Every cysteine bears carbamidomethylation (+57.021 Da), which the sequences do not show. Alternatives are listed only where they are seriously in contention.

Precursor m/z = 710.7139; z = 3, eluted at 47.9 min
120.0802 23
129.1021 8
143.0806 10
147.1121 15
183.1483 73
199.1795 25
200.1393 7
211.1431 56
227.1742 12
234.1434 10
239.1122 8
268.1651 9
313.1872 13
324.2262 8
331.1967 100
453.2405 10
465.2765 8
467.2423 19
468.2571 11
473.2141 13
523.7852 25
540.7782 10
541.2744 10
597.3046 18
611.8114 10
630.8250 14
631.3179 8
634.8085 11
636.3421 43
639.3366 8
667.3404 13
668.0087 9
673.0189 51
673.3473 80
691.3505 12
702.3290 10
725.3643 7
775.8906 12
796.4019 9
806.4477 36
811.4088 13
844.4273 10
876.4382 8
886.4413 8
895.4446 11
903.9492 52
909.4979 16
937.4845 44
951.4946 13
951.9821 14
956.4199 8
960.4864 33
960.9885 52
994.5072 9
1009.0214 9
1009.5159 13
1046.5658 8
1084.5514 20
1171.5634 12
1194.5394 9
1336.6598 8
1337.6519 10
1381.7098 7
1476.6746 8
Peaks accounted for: y1 at 147.11 | y2 at 234.14 | y3 at 331.20 | y4 at 468.26 | y6 at 636.34 | y8 at 806.45 | y9 at 937.48 | y10 at 1084.55 | y12 at 1336.66 | y13++ at 725.36 | y14++ at 775.89 | y15++ at 811.41 | y17++ at 903.95 | y18++ at 960.49 | y19++ at 1009.02 | b2 at 211.14 | b3 at 324.23 | b9 at 909.50 | b10 at 1046.57 | b10++ at 523.79 | b13 at 1381.71 | b13++ at 691.35 | y1-H2O at 129.10 | y3-H2O at 313.19 | y17-NH3++ at 895.44 | y18-H2O++ at 951.49 | y18-NH3++ at 951.98 | a2 at 183.15 | int PLG at 268.17 | immonium F at 120.08 | y18++ M+1 at 960.99 | y19++ M+1 at 1009.52 | y12 M+1 at 1337.65
Interpretation: LPLGQATIDHFMGLPAHPSK
Confidence: fairly confident, 90%
Molecular formula: C97H152N26O26S; Cleavages seen: 17 of 19; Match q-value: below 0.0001; Protein: glutamine synthetase (gln-5, Q9XVU2); Neutral mass: 2129.120 Da

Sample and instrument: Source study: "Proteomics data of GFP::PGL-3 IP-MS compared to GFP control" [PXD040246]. This one is from Caenorhabditis elegans. Enzymatic digestion was performed using trypsin. Recorded with HCD fragmentation (instrument: Orbitrap Exploris 480).